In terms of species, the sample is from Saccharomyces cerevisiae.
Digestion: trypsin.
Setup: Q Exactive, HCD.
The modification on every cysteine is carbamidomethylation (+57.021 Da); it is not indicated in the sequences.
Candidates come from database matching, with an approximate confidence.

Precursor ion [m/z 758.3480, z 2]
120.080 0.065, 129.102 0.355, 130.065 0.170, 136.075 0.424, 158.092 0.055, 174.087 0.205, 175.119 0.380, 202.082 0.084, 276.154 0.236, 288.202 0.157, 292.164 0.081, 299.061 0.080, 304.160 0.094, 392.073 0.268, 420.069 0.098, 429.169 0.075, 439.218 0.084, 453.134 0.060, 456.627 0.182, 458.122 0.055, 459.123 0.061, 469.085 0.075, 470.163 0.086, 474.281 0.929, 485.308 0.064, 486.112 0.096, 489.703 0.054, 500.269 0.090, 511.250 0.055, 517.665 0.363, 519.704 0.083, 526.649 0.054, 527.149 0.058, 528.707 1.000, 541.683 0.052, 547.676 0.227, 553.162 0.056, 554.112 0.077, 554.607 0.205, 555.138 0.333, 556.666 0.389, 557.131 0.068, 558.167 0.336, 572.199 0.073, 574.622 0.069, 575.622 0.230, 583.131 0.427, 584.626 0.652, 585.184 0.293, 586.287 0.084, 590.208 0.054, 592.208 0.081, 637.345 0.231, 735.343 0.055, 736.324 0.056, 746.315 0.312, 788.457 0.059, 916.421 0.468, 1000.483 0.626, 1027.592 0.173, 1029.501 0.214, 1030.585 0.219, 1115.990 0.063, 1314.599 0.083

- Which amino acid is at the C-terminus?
  That is glutamate (E).

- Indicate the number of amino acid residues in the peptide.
  13 residues long.

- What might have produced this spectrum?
  - NSGNNLGICFYKE (99%)

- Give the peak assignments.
  916.421  y7
136.075  imm(Y)
746.315  y5
276.154  y2
1029.501  y8
174.087  a2
470.163  b5-NH3
586.287  y4
439.218  y3
202.082  b2
1314.599  y11
120.080  imm(F)